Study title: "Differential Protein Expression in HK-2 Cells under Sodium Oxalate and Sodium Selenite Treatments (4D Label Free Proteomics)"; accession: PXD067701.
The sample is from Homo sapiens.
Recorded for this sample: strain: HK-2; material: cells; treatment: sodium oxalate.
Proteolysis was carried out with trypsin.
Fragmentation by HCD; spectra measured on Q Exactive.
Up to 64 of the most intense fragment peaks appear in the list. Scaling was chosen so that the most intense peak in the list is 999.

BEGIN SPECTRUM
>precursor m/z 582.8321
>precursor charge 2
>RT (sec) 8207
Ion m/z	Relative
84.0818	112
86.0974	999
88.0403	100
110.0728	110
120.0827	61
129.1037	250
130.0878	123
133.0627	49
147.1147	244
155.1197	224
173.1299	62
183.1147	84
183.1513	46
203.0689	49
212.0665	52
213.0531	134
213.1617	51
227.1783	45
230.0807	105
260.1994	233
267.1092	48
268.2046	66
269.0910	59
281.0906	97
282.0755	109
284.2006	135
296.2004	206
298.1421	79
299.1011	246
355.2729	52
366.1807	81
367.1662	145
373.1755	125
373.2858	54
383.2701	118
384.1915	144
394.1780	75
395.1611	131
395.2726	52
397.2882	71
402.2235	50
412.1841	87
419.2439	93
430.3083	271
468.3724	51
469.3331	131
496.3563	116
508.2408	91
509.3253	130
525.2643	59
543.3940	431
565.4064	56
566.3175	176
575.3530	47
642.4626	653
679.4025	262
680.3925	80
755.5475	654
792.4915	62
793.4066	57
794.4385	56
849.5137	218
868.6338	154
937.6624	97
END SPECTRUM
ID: DSLGILFPFR
Certainty: probable
Molecular formula: C56H85N13O14; Precursor error: +13.5 ppm; Explained intensity: 27%; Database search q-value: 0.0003; Source protein: Sal-like protein 1 (SALL1, Q9NSC2); Location: 984-993; Peptide ends: one end was not made by the enzyme; Stretches of unproven order: D1-S2, P8-R10
Annotated peaks:
86.10,imm(L/I)
88.04,a1
120.08,imm(F)
203.07,b2
284.20,internal-LGI
298.14,b3-H2O
373.18,b4
397.29,internal-LGIL
402.22,y3-NH3
419.24,y3
566.32,y4
679.40,y5
792.49,y6
849.51,y7